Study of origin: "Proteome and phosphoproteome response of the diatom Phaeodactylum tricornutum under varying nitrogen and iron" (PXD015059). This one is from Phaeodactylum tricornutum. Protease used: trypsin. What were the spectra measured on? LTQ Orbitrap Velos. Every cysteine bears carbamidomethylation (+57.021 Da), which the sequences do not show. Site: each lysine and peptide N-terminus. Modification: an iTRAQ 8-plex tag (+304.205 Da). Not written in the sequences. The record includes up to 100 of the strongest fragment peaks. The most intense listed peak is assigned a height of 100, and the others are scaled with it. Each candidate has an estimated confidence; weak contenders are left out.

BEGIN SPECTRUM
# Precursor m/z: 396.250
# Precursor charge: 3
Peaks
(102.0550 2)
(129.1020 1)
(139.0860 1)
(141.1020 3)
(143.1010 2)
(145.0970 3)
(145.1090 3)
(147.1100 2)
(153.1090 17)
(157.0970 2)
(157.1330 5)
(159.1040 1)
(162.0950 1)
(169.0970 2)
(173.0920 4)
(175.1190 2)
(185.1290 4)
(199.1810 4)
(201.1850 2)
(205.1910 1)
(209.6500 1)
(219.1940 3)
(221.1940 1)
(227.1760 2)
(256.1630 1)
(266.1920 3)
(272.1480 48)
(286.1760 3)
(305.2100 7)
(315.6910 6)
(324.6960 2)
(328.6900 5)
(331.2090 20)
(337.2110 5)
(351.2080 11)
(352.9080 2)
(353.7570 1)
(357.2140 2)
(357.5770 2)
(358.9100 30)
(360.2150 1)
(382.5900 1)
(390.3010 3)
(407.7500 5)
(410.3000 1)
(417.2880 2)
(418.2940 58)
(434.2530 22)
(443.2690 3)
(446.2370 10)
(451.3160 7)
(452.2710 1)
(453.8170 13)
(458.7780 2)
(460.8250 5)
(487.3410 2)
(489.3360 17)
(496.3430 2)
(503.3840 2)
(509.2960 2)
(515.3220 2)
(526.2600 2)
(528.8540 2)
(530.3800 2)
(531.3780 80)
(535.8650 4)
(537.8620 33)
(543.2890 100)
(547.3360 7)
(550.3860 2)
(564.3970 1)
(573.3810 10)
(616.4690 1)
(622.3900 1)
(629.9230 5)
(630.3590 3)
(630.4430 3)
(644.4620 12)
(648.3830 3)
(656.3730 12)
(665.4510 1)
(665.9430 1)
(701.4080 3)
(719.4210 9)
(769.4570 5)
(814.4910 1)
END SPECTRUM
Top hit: IILPDGVR - secure, 98%
Mods: only the fixed ones | Elemental formula: C47[13C]7H95N14[15N]O14 | Calculated monoisotopic mass: 1185.7388 Da | Matched intensity: 55% | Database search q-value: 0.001 | Species: Phaeodactylum tricornutum | Measured neutral mass: 1185.728 Da
Ions assigned:
543.2890  y5
531.3780  b2
418.2940  b1
272.1480  y5^2
331.2090  y3
656.3730  y6
644.4620  b3
446.2370  y4
305.2100  cleaved tag
769.4570  y7
328.6900  y6^2
199.1810  internal IL-CO
390.3010  a1
175.1190  y1
503.3840  a2
526.2600  y5-NH3
227.1760  internal IL
157.0970  internal GV
129.1020  internal GV-CO
616.4690  a3